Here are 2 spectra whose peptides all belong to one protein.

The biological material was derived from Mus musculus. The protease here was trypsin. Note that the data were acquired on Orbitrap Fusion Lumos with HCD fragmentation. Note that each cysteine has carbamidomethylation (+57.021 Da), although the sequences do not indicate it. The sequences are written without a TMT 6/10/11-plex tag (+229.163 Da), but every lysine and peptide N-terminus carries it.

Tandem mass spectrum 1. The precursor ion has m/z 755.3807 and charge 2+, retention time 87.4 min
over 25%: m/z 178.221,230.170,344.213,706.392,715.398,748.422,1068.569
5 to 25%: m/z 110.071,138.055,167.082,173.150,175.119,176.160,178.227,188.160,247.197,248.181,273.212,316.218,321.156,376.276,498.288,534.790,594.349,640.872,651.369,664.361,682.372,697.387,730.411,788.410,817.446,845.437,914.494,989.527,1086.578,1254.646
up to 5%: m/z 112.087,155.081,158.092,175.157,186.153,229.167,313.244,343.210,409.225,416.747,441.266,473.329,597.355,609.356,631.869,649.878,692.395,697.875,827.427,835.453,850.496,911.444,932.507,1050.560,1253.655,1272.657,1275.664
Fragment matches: 594.349: y3 +KSM | 651.369: y4 +G | 748.422: y5 +P | 344.213: b1 +N | 441.266: b2 +P | 498.288: b3 +G | 730.411: y5-H2O | 817.446: y6-H3PO4 | 409.225: y6-H3PO4^2 | 914.494: y7-H3PO4 | 1068.569: y9-H3PO4 | 534.790: y9-H3PO4^2 | 664.361: b5-H3PO4 | 631.869: b9-H3PO4^2 | 316.218: a1 | 706.392: p-H3PO4^2 | 155.081: PG internal | 230.170: cleaved tag
Candidate: NPGPS[Phospho]PGKSM
Conf.: fairly high
Other candidates: none close

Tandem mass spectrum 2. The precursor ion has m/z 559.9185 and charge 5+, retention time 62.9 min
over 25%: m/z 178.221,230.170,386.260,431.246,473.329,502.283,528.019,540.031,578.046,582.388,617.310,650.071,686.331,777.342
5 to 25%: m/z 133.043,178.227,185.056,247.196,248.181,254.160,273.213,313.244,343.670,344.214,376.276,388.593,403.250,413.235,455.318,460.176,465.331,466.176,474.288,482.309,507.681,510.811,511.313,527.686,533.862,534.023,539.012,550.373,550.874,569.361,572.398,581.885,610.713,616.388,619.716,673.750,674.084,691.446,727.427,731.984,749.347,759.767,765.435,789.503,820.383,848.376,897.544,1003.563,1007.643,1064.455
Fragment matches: 376.276: y1 +K | 473.329: y2 +P | 572.398: y3 +V | 465.331: y4^2 +K | 533.862: y5^2 +H | 582.388: y6^2 +P | 388.593: y6^3 | 507.681: y7^3 +K | 540.031: y8^3 +P | 578.046: y9^3 +N | 616.388: y10^3 +D | 650.071: y11^3 +T | 673.750: y12^3 +A | 765.435: y14^3 +DC | 344.214: b1 +N | 431.246: b2 +S | 502.283: b3 +A | 617.310: b4 +D | 777.342: b5 +C | 848.376: b6 +A | 1064.455: b8 +TD | 455.318: y2-H2O | 413.235: b2-H2O | 403.250: a2 | 474.288: a3 | 749.347: a5 | 820.383: a6 | 569.361: NPK internal | 691.446: PHKV internal | 133.043: imm(C(cam)) | 230.170: cleaved tag | 674.084: y12^3 iso1
Candidate: NSADCATDNPKPHKVPK
Conf.: high
Other candidates: none close

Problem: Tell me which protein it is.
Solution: Transcriptional regulator ATRX (Atrx, Q61687).